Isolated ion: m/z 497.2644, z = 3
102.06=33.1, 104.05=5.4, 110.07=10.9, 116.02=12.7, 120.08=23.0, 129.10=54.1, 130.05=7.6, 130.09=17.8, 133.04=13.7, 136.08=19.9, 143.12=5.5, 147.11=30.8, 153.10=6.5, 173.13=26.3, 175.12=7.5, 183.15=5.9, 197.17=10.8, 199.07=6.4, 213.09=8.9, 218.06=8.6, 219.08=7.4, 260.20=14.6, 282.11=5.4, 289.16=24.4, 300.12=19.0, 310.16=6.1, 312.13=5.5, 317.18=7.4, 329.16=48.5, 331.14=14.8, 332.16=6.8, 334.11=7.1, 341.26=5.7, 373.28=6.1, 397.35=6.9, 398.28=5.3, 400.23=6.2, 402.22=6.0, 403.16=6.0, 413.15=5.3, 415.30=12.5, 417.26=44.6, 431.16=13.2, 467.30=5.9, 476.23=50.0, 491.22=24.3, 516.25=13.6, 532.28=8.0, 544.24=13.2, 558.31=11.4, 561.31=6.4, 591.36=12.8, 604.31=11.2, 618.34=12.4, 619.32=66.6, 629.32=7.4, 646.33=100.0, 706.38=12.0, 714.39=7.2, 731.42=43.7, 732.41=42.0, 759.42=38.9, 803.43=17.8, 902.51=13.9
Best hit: KVLGC(cam)EPDSMLIK
Conf.: highly likely, 90%
Modifications: carbamidomethylation on C5 | Formula: C64H112N16O20S2 | Theoretical neutral mass: 1488.7680 Da | Precursor mass error: +2.2 ppm | Backbone bonds with an ion: 9 of 12 | Source protein: UPF0597 protein FUT82_11560 (FUT82_11560, A0A0B7GYP6) | Location: 39-51 | Neutral mass: 1488.771 Da
Fragment assignments: immonium E = 102.06 | immonium M = 104.05 | y(1)-H2O = 129.10 | y(1)-NH3 = 130.09 | immonium C(cam) = 133.04 | y(1) = 147.11 | y(2) = 260.20 | b(3) = 341.26 | y(3) = 373.28 | b(4) = 398.28 | y(7)++ = 402.22 | b(5) = 558.31 | y(5) = 591.36 | y(6) = 706.38 | y(7) = 803.43
Probably co-isolated: RGDFIGLISDNRK [z=3] - b(3) = 329.16 | y(3) = 417.26 | b(4) = 476.23 | y(4) = 532.28 | y(5) = 619.32 | b(6) = 646.33 | b(7) = 759.42 | y(8) = 902.51

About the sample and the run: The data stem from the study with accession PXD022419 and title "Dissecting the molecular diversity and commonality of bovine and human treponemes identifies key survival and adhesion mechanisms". Sample conditions: material: cell pellet. Proteolysis was carried out with trypsin. Measurements were performed with Q Exactive as the instrument.